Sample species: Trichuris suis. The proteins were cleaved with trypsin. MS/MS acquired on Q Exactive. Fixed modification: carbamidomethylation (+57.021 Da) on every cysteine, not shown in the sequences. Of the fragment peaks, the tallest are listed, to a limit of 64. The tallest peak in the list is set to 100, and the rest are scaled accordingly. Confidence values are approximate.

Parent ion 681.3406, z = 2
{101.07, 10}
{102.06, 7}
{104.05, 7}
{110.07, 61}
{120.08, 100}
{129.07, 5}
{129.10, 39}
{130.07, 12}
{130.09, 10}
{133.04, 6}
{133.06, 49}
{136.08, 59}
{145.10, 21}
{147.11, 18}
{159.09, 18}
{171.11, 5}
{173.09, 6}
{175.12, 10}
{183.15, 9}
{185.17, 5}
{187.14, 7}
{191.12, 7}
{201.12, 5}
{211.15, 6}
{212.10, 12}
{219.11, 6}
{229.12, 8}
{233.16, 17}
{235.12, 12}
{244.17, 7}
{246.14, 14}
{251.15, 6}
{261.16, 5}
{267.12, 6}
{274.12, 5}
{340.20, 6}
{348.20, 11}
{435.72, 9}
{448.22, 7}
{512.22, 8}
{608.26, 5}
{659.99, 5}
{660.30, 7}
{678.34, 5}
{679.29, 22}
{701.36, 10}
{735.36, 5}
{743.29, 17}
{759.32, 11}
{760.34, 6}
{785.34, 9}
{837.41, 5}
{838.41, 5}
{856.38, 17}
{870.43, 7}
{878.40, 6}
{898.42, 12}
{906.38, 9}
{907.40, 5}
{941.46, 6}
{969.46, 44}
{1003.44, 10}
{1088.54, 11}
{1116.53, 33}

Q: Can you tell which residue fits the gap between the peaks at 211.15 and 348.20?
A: The two peaks differ by 137.05; this matches histidine (H), residue mass 137.06.

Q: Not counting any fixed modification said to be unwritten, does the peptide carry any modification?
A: No modification to report.

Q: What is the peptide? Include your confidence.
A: LPHLGCGYAFIN (high, 99%)

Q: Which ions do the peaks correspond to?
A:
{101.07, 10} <none>
{102.06, 7} <none>
{104.05, 7} <none>
{110.07, 61} <imm H>
{120.08, 100} <imm F>
{129.07, 5} <none>
{129.10, 39} <none>
{130.07, 12} <none>
{130.09, 10} <none>
{133.04, 6} <imm C(cam)>
{133.06, 49} <y1>
{136.08, 59} <imm Y>
{145.10, 21} <none>
{147.11, 18} <none>
{159.09, 18} <none>
{171.11, 5} <LG internal>
{173.09, 6} <none>
{175.12, 10} <none>
{183.15, 9} <a2>
{185.17, 5} <none>
{187.14, 7} <none>
{191.12, 7} <AF-CO internal>
{201.12, 5} <none>
{211.15, 6} <b2>
{212.10, 12} <none>
{219.11, 6} <AF internal>
{229.12, 8} <y2-NH3>
{233.16, 17} <FI-CO internal>
{235.12, 12} <PH internal>
{244.17, 7} <none>
{246.14, 14} <y2>
{251.15, 6} <HL internal>
{261.16, 5} <FI internal>
{267.12, 6} <none>
{274.12, 5} <none>
{340.20, 6} <none>
{348.20, 11} <b3>
{435.72, 9} <none>
{448.22, 7} <none>
{512.22, 8} <none>
{608.26, 5} <none>
{659.99, 5} <none>
{660.30, 7} <none>
{678.34, 5} <b6>
{679.29, 22} <none>
{701.36, 10} <none>
{735.36, 5} <b7>
{743.29, 17} <none>
{759.32, 11} <none>
{760.34, 6} <none>
{785.34, 9} <none>
{837.41, 5} <none>
{838.41, 5} <none>
{856.38, 17} <none>
{870.43, 7} <a8>
{878.40, 6} <none>
{898.42, 12} <b8>
{906.38, 9} <none>
{907.40, 5} <none>
{941.46, 6} <none>
{969.46, 44} <b9>
{1003.44, 10} <none>
{1088.54, 11} <a10>
{1116.53, 33} <b10>

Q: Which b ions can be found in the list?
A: b2, b3, b6, b7, b8, b9 and b10.

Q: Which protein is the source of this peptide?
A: Uncharacterized protein (M513_10152, A0A085LVK4), residues 119 to 130; number of other genes with the same peptide: 1.

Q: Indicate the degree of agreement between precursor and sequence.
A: m/z (calc) = 681.3372; error = +5.0 ppm.